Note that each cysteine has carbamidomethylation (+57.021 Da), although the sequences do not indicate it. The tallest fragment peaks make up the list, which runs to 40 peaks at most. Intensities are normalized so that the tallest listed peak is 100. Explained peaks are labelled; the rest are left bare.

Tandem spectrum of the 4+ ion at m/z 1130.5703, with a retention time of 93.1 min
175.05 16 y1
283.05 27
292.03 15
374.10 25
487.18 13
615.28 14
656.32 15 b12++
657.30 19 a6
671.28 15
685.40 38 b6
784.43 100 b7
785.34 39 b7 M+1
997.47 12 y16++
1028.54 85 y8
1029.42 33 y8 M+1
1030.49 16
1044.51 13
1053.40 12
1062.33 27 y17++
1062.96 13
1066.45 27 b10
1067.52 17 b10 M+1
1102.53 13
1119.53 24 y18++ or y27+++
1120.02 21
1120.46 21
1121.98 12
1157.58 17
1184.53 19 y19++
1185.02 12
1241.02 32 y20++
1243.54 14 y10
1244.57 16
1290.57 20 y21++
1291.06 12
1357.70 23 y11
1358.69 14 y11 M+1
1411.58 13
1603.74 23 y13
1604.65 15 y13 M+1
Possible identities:
1. LHTDAFVPGQPFELQFLVLEN[Deamidated]EYQVFVNSKPICQFAHR	toss-up
2. LHTDAFVPGQPFELQFLVLENEYQVFVN[Deamidated]SKPICQFAHR	long shot
The doubt is over which residue is modified.
Neutral mass: 4518.252 Da

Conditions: Digestion enzyme: trypsin. Fragmentation type: HCD. Fragments were measured at unit resolution, so match them within 0.5 m/z.